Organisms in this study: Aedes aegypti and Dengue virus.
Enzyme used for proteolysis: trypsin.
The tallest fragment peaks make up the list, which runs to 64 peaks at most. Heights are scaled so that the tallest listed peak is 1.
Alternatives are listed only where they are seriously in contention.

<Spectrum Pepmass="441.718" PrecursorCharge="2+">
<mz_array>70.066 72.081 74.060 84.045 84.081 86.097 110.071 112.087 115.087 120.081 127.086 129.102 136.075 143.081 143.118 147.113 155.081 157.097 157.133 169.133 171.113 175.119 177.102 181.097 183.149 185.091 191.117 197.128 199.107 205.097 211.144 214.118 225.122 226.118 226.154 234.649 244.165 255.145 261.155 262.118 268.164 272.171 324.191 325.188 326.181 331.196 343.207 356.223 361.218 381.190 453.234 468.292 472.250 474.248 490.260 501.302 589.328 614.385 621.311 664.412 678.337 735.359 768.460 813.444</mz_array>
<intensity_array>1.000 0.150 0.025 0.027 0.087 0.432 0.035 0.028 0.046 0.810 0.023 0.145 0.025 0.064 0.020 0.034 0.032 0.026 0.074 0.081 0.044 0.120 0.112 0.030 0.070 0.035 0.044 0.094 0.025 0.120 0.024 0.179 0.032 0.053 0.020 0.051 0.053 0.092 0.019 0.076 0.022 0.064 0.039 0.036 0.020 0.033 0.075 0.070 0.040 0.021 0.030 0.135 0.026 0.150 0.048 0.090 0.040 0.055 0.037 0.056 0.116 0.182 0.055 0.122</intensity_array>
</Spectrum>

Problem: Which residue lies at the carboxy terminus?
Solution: Arginine, symbol R.

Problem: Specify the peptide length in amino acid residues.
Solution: Residue count: 8.

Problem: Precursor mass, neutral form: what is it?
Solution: 881.421 Da [(m/z − 1.00728) × 2].

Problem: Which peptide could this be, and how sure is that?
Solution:
1. FGGFMAPR (almost certain, 99%)

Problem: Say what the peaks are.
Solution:
y1	175.119
y2	272.171
y3	343.207
y4	474.248
y5	621.311
y6	678.337
y7	735.359
b2	205.097
b3	262.118
y2-NH3	255.145
y3-NH3	326.181
a2	177.102
P immonium	70.066
R-NH3 immonium	112.087
F immonium	120.081

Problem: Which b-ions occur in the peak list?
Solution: b2 and b3.

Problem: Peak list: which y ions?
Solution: y1, y2, y3, y4, y5, y6 and y7.